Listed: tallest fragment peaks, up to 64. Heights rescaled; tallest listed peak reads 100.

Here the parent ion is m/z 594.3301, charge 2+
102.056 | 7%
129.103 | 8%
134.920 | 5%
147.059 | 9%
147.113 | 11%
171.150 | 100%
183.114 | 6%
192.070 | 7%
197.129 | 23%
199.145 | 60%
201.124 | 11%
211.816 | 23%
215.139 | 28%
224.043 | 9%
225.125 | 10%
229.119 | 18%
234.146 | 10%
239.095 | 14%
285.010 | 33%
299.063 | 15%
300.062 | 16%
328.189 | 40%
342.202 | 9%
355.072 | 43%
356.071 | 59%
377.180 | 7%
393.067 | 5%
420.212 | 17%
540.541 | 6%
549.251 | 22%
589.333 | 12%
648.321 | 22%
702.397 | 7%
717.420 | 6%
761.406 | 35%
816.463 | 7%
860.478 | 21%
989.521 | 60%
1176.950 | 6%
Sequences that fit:
* VVEVLVEGESK (confident, 99%)
Modified residues: none; Formula: C52H90N12O19; Precursor error: +0.9 ppm; Share of listed intensity explained: 56%; Cleavages seen: 8 of 10; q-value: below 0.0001; From protein: tRNA-2-methylthio-N(6)-dimethylallyladenosine synthase (miaB, O31778); Neutral mass: 1186.646 Da; Order not shown by the fragments: G8-E9
Fragment matches: [(102.056, "E immonium"), (129.103, "y1-H2O"), (147.113, "y1"), (171.150, "a2"), (199.145, "b2"), (201.124, "VE-CO internal"), (229.119, "VE internal"), (234.146, "y2"), (328.189, "b3"), (342.202, "EVL internal"), (420.212, "y4"), (549.251, "y5"), (648.321, "y6"), (761.406, "y7"), (860.478, "y8"), (989.521, "y9")]

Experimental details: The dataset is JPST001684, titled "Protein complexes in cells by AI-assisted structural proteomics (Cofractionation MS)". This one is from Bacillus subtilis subsp. subtilis str. 168. Sample details: strain: 168. Proteins were cut into peptides with trypsin. The experiment used Q Exactive as its mass spectrometer.